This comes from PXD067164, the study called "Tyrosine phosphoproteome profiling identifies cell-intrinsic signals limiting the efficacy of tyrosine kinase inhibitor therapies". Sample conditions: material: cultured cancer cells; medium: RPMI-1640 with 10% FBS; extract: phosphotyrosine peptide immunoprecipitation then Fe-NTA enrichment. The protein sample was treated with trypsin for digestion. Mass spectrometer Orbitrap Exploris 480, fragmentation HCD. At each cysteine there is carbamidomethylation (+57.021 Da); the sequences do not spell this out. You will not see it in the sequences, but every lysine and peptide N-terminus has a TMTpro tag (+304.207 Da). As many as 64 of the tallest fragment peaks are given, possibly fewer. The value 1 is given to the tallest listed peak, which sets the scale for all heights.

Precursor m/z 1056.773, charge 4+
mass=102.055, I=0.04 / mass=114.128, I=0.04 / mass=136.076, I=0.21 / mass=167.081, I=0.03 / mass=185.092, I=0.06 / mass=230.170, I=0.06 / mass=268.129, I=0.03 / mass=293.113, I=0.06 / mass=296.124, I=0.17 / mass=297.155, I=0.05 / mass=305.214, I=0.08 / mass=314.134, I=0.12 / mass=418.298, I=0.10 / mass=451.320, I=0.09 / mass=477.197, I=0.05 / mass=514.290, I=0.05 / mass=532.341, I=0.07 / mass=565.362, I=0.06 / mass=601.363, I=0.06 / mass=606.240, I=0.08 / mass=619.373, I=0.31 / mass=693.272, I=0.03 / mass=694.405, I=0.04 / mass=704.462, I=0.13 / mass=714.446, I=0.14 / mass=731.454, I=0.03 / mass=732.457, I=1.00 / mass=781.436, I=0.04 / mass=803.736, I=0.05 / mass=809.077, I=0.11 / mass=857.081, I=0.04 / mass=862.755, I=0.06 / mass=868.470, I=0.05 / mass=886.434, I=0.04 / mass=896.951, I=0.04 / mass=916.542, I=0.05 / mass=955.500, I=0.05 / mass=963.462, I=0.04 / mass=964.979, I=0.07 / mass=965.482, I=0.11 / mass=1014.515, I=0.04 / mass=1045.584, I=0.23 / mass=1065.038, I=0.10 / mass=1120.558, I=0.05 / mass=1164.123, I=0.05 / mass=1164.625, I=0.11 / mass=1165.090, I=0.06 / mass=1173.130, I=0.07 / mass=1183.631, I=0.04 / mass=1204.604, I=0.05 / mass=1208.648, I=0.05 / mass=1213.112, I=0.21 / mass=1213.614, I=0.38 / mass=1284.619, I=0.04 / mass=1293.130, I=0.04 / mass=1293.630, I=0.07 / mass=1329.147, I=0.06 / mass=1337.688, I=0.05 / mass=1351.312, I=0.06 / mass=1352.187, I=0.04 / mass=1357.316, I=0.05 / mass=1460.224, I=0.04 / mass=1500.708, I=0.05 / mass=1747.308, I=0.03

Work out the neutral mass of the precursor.
Neutral mass = 4 × (m/z − 1.00728) = 4223.063 Da.

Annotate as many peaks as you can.
102.055 -> imm(E); 136.076 -> imm(Y); 167.081 -> internal-PS-H2O; 185.092 -> internal-PS; 293.113 -> internal-EY; 296.124 -> internal-PSE-H2O; 297.155 -> internal-PAQ; 305.214 -> cleaved tag; 314.134 -> internal-PSE; 418.298 -> b_1; 451.320 -> y_1; 477.197 -> internal-PSEY; 532.341 -> b_2; 565.362 -> y_2; 601.363 -> b_3-H2O; 606.240 -> internal-PSEYE; 619.373 -> b_3; 693.272 -> internal-PSEYES; 694.405 -> y_3; 704.462 -> a_4; 714.446 -> b_4-H2O; 732.457 -> b_4; 781.436 -> y_4; 809.077 -> y_18^3+; 868.470 -> y_5; 916.542 -> b_6; 955.500 -> y_6; 964.979 -> y_13^2+; 965.482 -> y_13^2+ 13C; 1014.515 -> y_14^2+; 1045.584 -> b_7; 1065.038 -> y_15^2+; 1120.558 -> y_16-NH3^2+; 1164.625 -> y_8-H2O; 1204.604 -> y_18-NH3^2+; 1208.648 -> b_8; 1213.112 -> y_18^2+; 1213.614 -> y_18^2+ 13C; 1284.619 -> y_19-NH3^2+; 1293.130 -> y_19^2+; 1293.630 -> y_19^2+ 13C; 1337.688 -> b_9

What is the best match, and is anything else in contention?
LNSLPSEYESGSACPAQTVHY[Phospho]RPINLSSSENK
Chance of being right: 95%
Other candidates: nothing close

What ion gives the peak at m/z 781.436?
m/z 781.436: y_4, the last 4 residues (SENK), charge 1+.